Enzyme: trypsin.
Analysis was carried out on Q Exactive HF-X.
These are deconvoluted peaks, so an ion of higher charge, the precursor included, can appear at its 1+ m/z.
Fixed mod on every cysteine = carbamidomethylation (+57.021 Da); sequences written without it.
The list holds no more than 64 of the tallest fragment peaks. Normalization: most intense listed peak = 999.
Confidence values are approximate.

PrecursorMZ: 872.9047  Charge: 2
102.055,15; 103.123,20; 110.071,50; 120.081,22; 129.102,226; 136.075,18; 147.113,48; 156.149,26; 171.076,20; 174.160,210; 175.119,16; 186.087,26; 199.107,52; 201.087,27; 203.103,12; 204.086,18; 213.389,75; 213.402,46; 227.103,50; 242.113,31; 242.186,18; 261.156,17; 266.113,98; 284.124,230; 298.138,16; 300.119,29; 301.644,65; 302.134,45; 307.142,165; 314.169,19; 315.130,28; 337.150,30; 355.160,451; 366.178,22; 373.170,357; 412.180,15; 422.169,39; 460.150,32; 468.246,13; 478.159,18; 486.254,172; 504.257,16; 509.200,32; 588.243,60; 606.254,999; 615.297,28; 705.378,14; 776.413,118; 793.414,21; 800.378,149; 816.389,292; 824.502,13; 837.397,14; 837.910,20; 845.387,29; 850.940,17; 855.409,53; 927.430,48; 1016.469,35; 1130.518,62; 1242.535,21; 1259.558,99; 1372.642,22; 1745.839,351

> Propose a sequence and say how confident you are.
* [Acetyl]-ASTAIENAEPIPSDCK, 0.99

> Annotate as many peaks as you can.
immonium E 102.055, y1-18 129.102, y1 147.113, internal-NA 186.087, internal-EP-28 199.107, b2 201.087, internal-EP 227.103, b3-18 284.124, internal-AEP 298.138, internal-PSD 300.119, b3 302.134, y2 307.142, internal-AIE 314.169, internal-ENA 315.130, b4-18 355.160, b4 373.170, internal-NAEP 412.180, y3 422.169, internal-PSDC 460.150, b5-18 468.246, b5 486.254, y4 509.200, y5-18 588.243, y5 606.254, b6 615.297, b8 800.378, y7 816.389, y8-18 927.430, y9 1016.469, y10 1130.518, y11-17 1242.535, y11 1259.558, y12 1372.642

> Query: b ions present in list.
b2, b3, b4, b5, b6 and b8.

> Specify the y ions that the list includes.
y1, y2, y3, y4, y5, y7, y9, y10, y11 and y12.

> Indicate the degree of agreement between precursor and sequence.
The m/z should be 872.9065 in theory, so the error is -2.1 ppm.

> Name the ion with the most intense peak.
For m/z 606.254, the assignment is y5: the last 5 residues (PSDCK), charge 1+.